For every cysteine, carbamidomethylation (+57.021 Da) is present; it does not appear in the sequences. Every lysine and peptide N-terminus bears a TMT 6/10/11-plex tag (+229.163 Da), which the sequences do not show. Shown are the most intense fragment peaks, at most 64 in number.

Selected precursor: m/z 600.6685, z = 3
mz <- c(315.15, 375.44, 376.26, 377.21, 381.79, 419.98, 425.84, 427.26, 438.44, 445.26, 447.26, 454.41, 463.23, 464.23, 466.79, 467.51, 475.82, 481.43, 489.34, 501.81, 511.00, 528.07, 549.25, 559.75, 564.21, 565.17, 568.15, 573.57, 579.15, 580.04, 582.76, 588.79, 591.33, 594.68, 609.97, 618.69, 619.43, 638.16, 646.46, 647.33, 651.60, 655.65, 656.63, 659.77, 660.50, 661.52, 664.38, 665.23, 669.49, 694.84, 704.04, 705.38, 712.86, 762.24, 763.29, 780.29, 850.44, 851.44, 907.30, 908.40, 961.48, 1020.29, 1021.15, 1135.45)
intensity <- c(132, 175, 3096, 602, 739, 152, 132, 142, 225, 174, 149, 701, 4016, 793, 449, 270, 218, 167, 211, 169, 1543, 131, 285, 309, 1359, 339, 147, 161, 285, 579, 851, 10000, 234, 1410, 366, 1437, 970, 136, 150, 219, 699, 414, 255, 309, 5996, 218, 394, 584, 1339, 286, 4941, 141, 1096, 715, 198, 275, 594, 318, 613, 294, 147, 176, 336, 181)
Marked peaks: 376.26 -> y(1) +K, 463.23 -> y(2) +S, 564.21 -> y(3) +T, 665.23 -> y(4) +T, 780.29 -> y(5) +D, 475.82 -> y(7)(2+) +GL, 664.38 -> b(4), 850.44 -> b(5) +W, 907.30 -> b(6) +G, 454.41 -> b(6)(2+), 511.00 -> b(7)(2+) +L, 618.69 -> b(9)(2+) +DT, 669.49 -> b(10)(2+) +T, 660.50 -> b(10)-18(2+), 704.04 -> b(11)-18(2+), 712.86 -> b(11)(2+) or y(11)(2+), 594.68 -> precursor-18(3+), 565.17 -> y(3) M+1, 851.44 -> b(5) M+1, 908.40 -> b(6) M+1
Putative IDs: {"FSSLWGLDTTSK": "99%"}
Molecular formula: C77[13C]8H132N16[15N]2O24 | Explained intensity: 56% | Species: Homo sapiens | Precursor neutral mass: 1798.984 Da

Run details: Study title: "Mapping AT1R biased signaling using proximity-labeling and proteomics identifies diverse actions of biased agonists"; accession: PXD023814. Sample organism: Homo sapiens. Sample conditions: material: cells (streptavidin-enriched proximity-labeled proteins); genotype: doxycycline-inducible AT1R-APEX overexpression; extract: biotin-streptavidin enrichment; method: TMT multiplexed labeling, Orbitrap. Digestion enzyme: trypsin. Dissociation method: CID. Expect fragment mass errors of up to 0.5 m/z.